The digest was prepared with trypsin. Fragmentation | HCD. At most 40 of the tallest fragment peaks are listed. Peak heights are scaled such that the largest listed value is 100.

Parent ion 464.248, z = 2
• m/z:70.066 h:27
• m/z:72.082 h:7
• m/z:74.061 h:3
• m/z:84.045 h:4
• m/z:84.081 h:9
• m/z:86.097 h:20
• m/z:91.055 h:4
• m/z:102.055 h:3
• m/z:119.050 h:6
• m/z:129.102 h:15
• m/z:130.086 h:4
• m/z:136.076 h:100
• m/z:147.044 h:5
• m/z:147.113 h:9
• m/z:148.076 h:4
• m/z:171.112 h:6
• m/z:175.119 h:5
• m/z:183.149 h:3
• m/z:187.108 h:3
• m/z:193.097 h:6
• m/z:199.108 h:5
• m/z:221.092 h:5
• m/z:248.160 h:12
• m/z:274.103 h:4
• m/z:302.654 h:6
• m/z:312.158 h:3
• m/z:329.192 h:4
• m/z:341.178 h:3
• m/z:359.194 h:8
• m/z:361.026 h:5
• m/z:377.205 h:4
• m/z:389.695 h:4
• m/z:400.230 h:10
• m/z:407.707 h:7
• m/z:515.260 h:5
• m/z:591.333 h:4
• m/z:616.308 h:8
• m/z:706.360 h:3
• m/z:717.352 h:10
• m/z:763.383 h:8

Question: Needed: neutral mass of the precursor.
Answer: M = (m/z − 1.00728) × 2 = 926.481 Da.

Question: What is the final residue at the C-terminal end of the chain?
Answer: Arginine, R.

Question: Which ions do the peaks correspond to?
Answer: y1 = 175.119, y3 = 329.192, y4 = 400.230, y5 = 515.260, y6 = 616.308, y7 = 717.352, y8²⁺ = 407.707, a2 = 183.149, imm P = 70.066, imm T = 74.061, imm L/I = 86.097

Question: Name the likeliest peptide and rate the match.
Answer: IPTTDAPGR - 0.99
Likely co-fragmented peptide: YGDTIETK, charge 2, m/z 463.73; its peaks: y1 = 147.113, b2 = 221.092, y2 = 248.160, y3 = 377.205, y5 = 591.333, y6 = 706.360, y7 = 763.383